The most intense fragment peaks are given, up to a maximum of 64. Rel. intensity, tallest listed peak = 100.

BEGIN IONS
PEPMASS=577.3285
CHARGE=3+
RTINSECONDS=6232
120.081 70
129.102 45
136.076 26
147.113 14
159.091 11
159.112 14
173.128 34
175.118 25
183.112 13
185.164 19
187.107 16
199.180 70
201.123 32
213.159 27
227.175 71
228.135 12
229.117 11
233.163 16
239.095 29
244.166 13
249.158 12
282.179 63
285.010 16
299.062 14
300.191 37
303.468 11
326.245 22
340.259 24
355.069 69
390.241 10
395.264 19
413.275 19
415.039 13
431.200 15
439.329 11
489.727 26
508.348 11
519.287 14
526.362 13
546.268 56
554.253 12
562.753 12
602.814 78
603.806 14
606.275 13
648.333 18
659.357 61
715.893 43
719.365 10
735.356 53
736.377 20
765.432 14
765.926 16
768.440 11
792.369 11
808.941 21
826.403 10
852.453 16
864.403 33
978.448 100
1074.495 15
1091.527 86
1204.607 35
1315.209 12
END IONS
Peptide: LSVLLLLNESEESKR
Assignment confidence: near certain, 99%
Other contenders: none
Mods: none
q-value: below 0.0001
Taxon: Bacillus atrophaeus
Order not shown by the fragments: S13-K14
Fragment ions: 159.112: SV-28 internal, 173.128: a_2, 175.118: y_1, 183.112: b_2-18, 185.164: VL-28 internal, 187.107: SV internal, 199.180: LL-28 internal, 201.123: b_2, 213.159: VL internal, 227.175: LL internal, 228.135: LN internal, 282.179: b_3-18, 300.191: b_3, 326.245: VLL internal, 340.259: LLL internal, 390.241: y_3, 395.264: b_4-18, 413.275: b_4, 439.329: VLLL internal, 489.727: y_8^2, 508.348: b_5-18, 519.287: y_4, 526.362: b_5, 546.268: y_9^2, 602.814: y_10^2, 648.333: y_5, 659.357: y_11^2, 715.893: y_12^2, 735.356: y_6, 765.432: y_13^2, 808.941: y_14^2, 864.403: y_7, 978.448: y_8, 1074.495: y_9-17, 1091.527: y_9, 1204.607: y_10

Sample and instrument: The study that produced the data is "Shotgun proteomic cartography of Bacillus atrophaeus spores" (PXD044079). The sample is from Bacillus atrophaeus ATCC 9372. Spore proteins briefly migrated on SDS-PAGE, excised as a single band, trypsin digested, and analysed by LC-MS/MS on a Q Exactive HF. The sample: strain: ATCC 9372; material: spores; extract: SDS-PAGE single band, trypsin digest. Cleavage enzyme: trypsin. The experiment used Q Exactive HF as its mass spectrometer.